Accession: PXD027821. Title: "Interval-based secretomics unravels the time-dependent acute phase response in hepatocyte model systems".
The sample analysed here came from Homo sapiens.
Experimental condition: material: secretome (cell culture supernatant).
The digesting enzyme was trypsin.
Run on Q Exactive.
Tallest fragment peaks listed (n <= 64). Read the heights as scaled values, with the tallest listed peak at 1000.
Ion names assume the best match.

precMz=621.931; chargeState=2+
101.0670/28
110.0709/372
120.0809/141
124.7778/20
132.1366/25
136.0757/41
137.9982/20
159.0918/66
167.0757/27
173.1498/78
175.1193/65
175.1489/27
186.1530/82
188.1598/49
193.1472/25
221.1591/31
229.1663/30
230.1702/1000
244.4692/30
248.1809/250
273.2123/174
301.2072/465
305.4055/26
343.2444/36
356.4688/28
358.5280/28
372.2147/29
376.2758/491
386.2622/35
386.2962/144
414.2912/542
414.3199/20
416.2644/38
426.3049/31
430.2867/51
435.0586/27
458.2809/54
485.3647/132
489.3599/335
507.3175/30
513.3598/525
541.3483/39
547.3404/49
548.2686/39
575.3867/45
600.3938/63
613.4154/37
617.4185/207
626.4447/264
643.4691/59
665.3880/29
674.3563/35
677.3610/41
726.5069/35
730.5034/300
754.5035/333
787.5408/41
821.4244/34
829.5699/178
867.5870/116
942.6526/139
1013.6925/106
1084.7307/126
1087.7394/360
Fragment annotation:
- y1 +K(tmt), 376.2758
- y2 +L, 489.3599
- y3 +Q, 617.4185
- y4 +L, 730.5034
- y5 +V, 829.5699
- y6 +L, 942.6526
- b1 +(tmt)-A, 301.2072
- b2 +L, 414.2912
- b3 +V, 513.3598
- b4 +L, 626.4447
- b5 +Q, 754.5035
- b6 +L, 867.5870
- y3-NH3, 600.3938
- a1, 273.2123
- a2, 386.2962
- a3, 485.3647
- a5, 726.5069
- prec-NH3++, 613.4154
- whole tag, 230.1702
Ranked matches:
- (tmt)-ALVLQLK(tmt)	99%
Formula: C53[13C]8H109N11[15N]2O13; Calculated monoisotopic mass: 1241.8477 Da; Matched intensity: 66%; Bonds covered: 6 of 6; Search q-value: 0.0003; Neutral mass: 1241.847 Da; Order taken from the database: none